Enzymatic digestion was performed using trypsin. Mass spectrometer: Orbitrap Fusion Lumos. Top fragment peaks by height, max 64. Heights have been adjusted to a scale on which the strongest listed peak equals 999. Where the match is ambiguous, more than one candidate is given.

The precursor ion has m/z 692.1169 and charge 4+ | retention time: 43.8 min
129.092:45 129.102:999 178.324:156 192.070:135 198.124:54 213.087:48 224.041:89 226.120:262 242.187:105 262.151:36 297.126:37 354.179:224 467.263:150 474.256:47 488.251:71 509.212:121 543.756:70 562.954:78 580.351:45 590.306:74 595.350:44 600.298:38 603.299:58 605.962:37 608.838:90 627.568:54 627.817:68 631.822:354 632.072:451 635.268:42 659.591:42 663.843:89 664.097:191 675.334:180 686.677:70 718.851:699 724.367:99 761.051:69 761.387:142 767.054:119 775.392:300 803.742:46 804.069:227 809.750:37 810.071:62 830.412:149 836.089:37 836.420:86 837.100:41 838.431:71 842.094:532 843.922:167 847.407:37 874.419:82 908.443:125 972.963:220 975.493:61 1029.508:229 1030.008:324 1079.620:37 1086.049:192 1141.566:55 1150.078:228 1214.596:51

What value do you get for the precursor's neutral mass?
Take the m/z, subtract 1.00728, multiply what remains by 4, and you get 2764.438 Da.

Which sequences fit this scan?
IKPQQIIEEHISGSAATSERPGFNR
Conf.: secure

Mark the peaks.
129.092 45 ?
129.102 999 ?
178.324 156 ?
192.070 135 ?
198.124 54 int. PQ-CO
213.087 48 ?
224.041 89 ?
226.120 262 int. PQ
242.187 105 b2
262.151 36 ?
297.126 37 ?
354.179 224 int. PQQ
467.263 150 int. PQQI
474.256 47 ?
488.251 71 ?
509.212 121 ?
543.756 70 ?
562.954 78 y16+++
580.351 45 int. PQQII
590.306 74 y5
595.350 44 ?
600.298 38 ?
603.299 58 ?
605.962 37 y17+++
608.838 90 b10++
627.568 54 ?
627.817 68 ?
631.822 354 y23++++
632.072 451 y23++++ isotope
635.268 42 ?
659.591 42 ?
663.843 89 y24++++
664.097 191 y24++++ isotope
675.334 180 y13++
686.677 70 y19+++
718.851 699 y14++
724.367 99 y20+++
761.051 69 ?
761.387 142 ?
767.054 119 y21+++
775.392 300 y15++
803.742 46 ?
804.069 227 ?
809.750 37 ?
810.071 62 ?
830.412 149 ?
836.089 37 ?
836.420 86 ?
837.100 41 ?
838.431 71 ?
842.094 532 y23+++
843.922 167 y16++
847.407 37 ?
874.419 82 ?
908.443 125 y17++
972.963 220 y18++
975.493 61 ?
1029.508 229 y19++
1030.008 324 y19++ isotope
1079.620 37 b9
1086.049 192 y20++
1141.566 55 y21-NH3++
1150.078 228 y21++
1214.596 51 ?